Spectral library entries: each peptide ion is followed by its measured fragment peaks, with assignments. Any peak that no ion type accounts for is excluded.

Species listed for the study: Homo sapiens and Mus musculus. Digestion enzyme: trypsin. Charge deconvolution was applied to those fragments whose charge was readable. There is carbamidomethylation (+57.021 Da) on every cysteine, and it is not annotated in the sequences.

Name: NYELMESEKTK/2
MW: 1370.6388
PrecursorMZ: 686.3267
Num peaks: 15
102.055 4 imm(E)
129.101 25 y1-18
136.074 11 imm(Y)
147.112 10 y1
250.116 38 a2
278.110 26 b2
407.152 22 b3
520.233 5 b4
592.319 4 y5
677.810 5 prec-17^2+
721.366 9 y6
852.403 24 y7
965.484 30 y8
1094.534 28 y9
1371.640 100 prec
Posterior probability: 0.99

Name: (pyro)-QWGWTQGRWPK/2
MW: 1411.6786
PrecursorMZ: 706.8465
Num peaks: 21
101.071 2 imm(Q)
129.102 5 y1-18
147.112 2 y1
159.091 8 imm(W)
226.154 1 y2-18
244.164 6 y2
430.244 1 y3
513.220 5 a4
541.215 2 b4
642.267 1 b5
643.365 5 y5
697.836 2 prec-18^2+
771.422 4 y6
855.451 1 y7-17
872.467 13 y7
983.444 3 b8
1058.547 2 y8
1115.569 4 y9
1141.522 2 a9
1169.521 4 b9
1412.677 100 prec
Posterior probability: 0.99